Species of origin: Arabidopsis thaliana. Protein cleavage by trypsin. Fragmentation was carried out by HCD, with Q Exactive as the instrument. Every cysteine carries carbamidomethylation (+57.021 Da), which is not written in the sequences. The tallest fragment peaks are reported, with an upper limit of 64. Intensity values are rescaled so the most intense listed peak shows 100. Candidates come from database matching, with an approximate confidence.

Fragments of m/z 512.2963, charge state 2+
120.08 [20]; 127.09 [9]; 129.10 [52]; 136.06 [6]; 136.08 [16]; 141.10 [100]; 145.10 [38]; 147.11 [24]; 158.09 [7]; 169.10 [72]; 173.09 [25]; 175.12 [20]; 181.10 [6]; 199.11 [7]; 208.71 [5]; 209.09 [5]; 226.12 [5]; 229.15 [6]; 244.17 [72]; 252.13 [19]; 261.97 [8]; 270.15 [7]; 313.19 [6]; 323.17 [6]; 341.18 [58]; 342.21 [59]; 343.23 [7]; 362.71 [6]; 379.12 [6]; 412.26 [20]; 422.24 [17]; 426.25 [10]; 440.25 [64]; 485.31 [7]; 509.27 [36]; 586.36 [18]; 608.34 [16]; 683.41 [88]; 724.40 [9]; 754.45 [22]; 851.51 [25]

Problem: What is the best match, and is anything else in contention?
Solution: ATPAPTAAVPK
Confidence: 99%

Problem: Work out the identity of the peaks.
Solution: 141.10: int PA-CO | 683.41: y7 | 244.17: y2 | 169.10: int PA | 440.25: int PTAAV | 342.21: y7^2 | 341.18: b4 | 129.10: y1-H2O | 145.10: a2 | 509.27: int PAPTAA | 173.09: b2 | 851.51: y9 | 147.11: y1 | 754.45: y8 | 252.13: b3-H2O | 586.36: y6 | 426.25: y9^2 | 199.11: int TP | 485.31: y5 | 343.23: y3 | 270.15: b3 | 323.17: b4-H2O | 181.10: int TP-H2O | 313.19: a4